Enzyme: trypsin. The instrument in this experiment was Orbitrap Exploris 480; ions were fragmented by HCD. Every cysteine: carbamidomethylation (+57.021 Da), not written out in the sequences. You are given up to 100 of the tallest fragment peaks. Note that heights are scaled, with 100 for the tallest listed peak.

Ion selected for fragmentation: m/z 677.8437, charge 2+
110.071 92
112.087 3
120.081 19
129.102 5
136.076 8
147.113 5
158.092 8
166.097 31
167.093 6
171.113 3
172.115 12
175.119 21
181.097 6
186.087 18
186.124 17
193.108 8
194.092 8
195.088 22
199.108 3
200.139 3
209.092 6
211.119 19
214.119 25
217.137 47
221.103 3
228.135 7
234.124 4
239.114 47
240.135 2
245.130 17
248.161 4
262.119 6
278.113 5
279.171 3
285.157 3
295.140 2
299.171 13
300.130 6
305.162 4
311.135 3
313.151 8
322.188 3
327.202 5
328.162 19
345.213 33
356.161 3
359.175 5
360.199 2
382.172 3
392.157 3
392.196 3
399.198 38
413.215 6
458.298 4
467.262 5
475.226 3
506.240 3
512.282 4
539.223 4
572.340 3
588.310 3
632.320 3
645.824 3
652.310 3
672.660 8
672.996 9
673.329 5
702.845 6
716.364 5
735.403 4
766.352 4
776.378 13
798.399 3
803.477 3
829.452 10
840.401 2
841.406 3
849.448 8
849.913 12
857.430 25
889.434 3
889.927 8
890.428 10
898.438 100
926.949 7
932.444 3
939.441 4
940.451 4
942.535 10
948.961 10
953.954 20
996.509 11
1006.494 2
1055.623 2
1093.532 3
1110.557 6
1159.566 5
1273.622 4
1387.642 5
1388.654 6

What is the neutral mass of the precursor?
1353.673 Da, obtained as 2 × (m/z − 1.00728).

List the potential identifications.
MLNFNYNIPTK
How sure: 0.99

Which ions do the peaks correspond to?
120.081: imm F
129.102: y1-H2O
136.076: imm Y
147.113: y1
217.137: a2
245.130: b2
248.161: y2
327.202: y3-H2O
345.213: y3
359.175: b3
458.298: y4
506.240: b4
572.340: y5
735.403: y6
849.448: y7
996.509: y8
1093.532: y9-NH3
1110.557: y9

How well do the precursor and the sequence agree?
The calculated value is m/z 677.8448, and the resulting error is -1.7 ppm.

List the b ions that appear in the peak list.
b2, b3 and b4.